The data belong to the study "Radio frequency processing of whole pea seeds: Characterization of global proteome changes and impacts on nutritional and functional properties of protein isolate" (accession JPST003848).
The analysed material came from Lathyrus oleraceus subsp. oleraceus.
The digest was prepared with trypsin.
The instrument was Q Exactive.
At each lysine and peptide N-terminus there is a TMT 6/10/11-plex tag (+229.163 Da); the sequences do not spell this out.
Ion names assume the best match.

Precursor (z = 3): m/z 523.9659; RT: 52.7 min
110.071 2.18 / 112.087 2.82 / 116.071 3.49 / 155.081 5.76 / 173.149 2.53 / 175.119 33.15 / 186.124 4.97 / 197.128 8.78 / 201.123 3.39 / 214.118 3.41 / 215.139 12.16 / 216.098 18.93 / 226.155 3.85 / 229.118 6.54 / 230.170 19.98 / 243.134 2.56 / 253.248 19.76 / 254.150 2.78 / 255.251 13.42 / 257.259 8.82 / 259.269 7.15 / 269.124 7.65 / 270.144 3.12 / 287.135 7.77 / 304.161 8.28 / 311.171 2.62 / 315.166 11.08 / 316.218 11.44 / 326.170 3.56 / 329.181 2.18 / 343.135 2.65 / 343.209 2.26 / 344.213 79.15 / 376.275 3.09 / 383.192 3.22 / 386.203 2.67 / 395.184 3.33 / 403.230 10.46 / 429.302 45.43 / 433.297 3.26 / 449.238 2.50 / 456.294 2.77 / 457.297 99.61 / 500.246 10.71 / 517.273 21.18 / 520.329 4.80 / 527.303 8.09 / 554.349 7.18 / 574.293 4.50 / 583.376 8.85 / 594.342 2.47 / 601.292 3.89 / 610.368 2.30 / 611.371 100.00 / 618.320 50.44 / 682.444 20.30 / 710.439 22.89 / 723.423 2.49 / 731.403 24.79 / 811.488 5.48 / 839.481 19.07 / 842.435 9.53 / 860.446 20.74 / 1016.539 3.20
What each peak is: y1 +R 175.12, y2 +E 304.16, y3 +V 403.23, y4 +N 517.27, y5 +T 618.32, y6 +I 731.40, y7 +E 860.45, y9 +GV 1016.54, b1 +N 344.21, b2 +I 457.30, b3 +P 554.35, b4 +G 611.37, b5 +V 710.44, b6 +E 839.48, y2-NH3 287.14, y3-NH3 386.20, y4-NH3 500.25, y5-NH3 601.29, y7-H2O 842.44, b4-NH3 594.34, a1 316.22, a2 429.30, a4 583.38, a5 682.44, a6 811.49, internal-PG 155.08, internal-NV-CO 186.12, internal-IT-H2O 197.13, internal-VE-CO 201.12, internal-NV 214.12, internal-IT 215.14, internal-TN 216.10, internal-VE 229.12, internal-EI 243.13, internal-PGV 254.15, internal-ITN-H2O 311.17, internal-TNV 315.17, internal-ITN 329.18, internal-PGVE 383.19, Imm-R-NH3 112.09, intact tag 230.17
Peptide call: NIPGVEITNVER [very high, 99%]
PTMs: only the fixed ones
Chemical formula: C65[13C]4H117N18[15N]O22
Theoretical neutral mass: 1568.8725 Da
Error: +2.1 ppm
Share of listed intensity explained: 86%
Cleavages seen: 11 of 11
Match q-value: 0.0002
Observed mass: 1568.876 Da
Residues the ladder does not order: none